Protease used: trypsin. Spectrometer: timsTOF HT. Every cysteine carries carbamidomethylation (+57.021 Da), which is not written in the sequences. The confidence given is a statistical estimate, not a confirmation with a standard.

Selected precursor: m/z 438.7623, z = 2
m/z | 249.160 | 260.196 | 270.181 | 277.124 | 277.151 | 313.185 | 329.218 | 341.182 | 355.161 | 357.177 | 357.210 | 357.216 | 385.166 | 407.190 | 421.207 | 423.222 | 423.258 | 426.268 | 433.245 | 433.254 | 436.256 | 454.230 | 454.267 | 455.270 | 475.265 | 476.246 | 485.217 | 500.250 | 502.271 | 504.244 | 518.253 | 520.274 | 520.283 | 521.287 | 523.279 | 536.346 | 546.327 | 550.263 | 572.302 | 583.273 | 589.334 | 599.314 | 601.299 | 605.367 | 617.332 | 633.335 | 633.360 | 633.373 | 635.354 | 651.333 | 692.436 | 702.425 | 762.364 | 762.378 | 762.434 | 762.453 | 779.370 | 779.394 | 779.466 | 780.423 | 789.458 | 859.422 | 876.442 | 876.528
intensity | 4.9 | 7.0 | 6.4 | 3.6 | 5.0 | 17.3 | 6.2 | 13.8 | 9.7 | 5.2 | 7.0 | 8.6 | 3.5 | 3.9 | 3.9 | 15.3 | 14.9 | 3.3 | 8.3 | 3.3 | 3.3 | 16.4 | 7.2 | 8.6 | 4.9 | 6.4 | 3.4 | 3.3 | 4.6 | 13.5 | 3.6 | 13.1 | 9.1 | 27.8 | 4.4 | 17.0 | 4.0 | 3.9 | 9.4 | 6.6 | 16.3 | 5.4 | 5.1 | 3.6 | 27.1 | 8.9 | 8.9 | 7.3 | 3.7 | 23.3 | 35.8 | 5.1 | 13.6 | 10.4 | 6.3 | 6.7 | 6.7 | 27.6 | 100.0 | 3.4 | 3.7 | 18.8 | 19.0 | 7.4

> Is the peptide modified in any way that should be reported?
Negative.

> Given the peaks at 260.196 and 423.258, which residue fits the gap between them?
The gap is 163.062, which matches tyrosine (Y), residue mass 163.063.

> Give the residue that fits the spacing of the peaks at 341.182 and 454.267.
Measured gap 113.085 versus residue mass 113.084: a match to leucine or isoleucine (L/I).

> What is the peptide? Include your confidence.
{"PSGVIYIK": 0.98}

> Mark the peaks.
y2 260.20, GVI internal 270.18, a4 313.19, b4 341.18, SGVI internal 357.22, y3 423.26, GVIY internal 433.25, b5-H2O 436.26, b5 454.27, y4 536.35, a6 589.33, b6-H2O 599.31, b6 617.33, y6 692.44, y7-NH3 762.43, y7 779.47

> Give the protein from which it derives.
Uncharacterized protein (D1632_15750, A0A3M7LAF3), residues 84 to 91; number of other genes with the same peptide: 1.

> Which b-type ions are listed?
b4, b5 and b6.